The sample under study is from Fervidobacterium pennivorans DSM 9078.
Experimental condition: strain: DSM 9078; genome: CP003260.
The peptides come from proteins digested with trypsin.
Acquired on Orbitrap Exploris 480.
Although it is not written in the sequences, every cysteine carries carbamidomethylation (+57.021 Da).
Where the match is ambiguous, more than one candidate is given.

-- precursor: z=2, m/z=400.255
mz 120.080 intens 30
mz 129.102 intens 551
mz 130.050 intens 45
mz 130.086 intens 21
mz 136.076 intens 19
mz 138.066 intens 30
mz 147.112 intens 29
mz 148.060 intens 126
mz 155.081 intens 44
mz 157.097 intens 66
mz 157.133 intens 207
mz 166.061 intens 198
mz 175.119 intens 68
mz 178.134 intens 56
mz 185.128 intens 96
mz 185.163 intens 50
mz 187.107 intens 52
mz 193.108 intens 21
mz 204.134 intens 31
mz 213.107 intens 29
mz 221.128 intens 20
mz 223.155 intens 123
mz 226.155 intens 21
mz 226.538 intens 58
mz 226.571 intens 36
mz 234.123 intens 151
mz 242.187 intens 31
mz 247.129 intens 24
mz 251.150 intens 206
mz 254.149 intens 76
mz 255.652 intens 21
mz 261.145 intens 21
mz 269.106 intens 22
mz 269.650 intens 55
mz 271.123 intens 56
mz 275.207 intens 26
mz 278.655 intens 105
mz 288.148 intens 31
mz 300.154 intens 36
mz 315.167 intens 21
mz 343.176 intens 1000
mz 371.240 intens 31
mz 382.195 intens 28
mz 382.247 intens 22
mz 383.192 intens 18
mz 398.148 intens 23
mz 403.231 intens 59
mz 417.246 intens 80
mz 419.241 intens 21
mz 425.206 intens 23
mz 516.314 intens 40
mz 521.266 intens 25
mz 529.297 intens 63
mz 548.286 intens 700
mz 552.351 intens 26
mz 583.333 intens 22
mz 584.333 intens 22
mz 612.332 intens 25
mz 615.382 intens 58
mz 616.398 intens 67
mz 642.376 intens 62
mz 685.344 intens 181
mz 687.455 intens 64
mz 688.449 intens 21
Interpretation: AIVIAQGK
Match probability: 90%
Formula: C36H66N10O10 | Theoretical neutral mass: 798.4963 Da | Intensity explained: 21% | Cleavages seen: 5 of 7 | Taxon: Fervidobacterium pennivorans
Peak identities: y1-18 at 129.102, y1-17 at 130.086, y1 at 147.112, a2 at 157.133, b2 at 185.128, y2-17 at 187.107, y2 at 204.134, y3-17 at 315.167, y4 at 403.231, y5 at 516.314, y6 at 615.382